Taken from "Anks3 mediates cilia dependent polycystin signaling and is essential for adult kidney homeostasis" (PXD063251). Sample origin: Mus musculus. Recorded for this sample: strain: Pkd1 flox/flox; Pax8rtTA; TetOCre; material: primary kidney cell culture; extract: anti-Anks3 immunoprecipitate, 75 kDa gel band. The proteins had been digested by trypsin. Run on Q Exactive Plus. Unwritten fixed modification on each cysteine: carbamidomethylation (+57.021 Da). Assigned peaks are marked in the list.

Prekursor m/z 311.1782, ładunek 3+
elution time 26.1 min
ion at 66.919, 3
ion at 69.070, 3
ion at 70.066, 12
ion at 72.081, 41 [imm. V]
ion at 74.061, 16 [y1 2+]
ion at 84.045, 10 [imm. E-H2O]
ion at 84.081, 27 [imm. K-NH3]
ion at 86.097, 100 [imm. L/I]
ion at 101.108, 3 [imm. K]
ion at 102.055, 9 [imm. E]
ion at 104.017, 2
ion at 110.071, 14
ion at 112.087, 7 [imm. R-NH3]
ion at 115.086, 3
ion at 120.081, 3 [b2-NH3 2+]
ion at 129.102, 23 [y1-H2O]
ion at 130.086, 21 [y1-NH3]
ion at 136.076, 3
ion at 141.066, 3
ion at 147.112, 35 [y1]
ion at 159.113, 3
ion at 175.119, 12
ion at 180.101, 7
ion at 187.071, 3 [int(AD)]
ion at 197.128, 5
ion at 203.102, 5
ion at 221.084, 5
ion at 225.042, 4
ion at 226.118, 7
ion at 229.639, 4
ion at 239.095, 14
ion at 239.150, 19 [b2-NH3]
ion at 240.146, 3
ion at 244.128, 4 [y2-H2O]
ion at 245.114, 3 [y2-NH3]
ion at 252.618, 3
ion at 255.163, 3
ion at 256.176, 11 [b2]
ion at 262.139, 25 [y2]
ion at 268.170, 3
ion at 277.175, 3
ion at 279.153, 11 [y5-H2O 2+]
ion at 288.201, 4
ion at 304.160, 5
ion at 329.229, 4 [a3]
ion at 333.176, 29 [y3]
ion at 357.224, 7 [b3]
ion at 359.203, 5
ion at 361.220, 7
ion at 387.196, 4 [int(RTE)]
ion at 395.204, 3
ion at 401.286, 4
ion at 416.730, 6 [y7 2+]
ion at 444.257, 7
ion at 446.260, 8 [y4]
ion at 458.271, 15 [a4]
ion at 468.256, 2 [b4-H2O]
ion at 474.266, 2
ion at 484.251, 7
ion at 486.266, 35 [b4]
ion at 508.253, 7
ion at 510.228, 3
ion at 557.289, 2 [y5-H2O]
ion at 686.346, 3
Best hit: VRTELADK (confidence 99%)
Modified residues: none
Precursor error: -0.7 ppm
Matched intensity: 73%
Neutral mass: 930.513 Da
Order taken from the database: none